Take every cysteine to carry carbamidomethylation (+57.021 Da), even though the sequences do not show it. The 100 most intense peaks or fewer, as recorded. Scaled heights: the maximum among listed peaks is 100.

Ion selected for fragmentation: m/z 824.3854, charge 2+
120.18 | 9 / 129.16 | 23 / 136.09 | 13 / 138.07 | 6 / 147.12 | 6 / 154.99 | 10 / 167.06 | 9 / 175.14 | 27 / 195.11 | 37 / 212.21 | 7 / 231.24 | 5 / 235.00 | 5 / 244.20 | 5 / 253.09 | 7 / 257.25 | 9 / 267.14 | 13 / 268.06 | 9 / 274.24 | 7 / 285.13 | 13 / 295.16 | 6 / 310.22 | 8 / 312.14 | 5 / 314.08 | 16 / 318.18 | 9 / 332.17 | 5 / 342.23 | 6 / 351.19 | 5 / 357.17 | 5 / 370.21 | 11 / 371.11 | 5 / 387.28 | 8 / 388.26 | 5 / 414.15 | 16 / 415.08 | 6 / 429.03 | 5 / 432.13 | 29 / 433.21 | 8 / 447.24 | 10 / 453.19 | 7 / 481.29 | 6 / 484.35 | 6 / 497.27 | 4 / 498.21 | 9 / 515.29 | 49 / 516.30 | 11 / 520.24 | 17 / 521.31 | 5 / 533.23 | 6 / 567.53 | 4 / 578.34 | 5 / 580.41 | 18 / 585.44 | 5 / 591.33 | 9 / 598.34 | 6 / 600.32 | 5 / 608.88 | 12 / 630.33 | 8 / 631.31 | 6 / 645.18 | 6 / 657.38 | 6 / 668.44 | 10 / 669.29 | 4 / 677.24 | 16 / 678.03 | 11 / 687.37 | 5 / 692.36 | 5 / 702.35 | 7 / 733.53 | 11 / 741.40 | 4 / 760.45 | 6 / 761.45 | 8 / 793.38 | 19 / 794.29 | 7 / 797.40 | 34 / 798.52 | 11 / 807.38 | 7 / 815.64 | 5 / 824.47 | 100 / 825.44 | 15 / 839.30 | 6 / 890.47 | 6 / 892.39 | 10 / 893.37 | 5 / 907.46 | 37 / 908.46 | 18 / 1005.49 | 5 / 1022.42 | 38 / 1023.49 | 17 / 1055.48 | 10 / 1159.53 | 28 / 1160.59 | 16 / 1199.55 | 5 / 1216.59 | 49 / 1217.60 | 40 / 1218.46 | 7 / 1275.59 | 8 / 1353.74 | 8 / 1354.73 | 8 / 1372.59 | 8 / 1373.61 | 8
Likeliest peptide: FFHGHDNYDQLVR
Match confidence: 0.99
Modified residues: none
Molecular formula: C75H102N22O21
Monoisotopic mass: 1646.7590 Da
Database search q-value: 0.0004
Peak labels:
Imm-Y	136.09
y1	175.14
a2	267.14
y2	274.24
b2	295.16
y3-NH3	370.21
y3	387.28
b3-H2O	414.15
b3-H2O M+1	415.08
b3	432.13
b3 M+1	433.21
y4-H2O	497.27
y4	515.29
y4 M+1	516.30
y9++	580.41
a5	598.34
y10++	608.88
y5	630.33
y11++	677.24
b6	741.40
y6	793.38
y6 M+1	794.29
prec-H2O++	815.64
y7	907.46
y7 M+1	908.46
y8-NH3	1005.49
y8	1022.42
y8 M+1	1023.49
y9	1159.53
y9 M+1	1160.59
y10-NH3	1199.55
y10	1216.59
y10 M+1	1217.60
y11	1353.74
y11 M+1	1354.73

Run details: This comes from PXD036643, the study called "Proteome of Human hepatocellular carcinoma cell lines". Species sampled: Homo sapiens. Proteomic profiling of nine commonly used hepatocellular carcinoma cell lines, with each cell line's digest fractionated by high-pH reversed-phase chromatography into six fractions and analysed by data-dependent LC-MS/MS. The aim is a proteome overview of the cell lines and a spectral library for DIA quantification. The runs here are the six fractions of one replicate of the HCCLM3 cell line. The sample: run type: fraction series; strain: HCCLM3; material: cultured cells; health: hepatocellular carcinoma; medium: DMEM with 10% fetal bovine serum; extract: whole-cell lysate tryptic peptides, high-pH reversed-phase fractionated; fraction: 4. Enzyme used for proteolysis: trypsin. Instrument and fragmentation method: Q Exactive HF, HCD. Fragment tolerance: 0.5 m/z.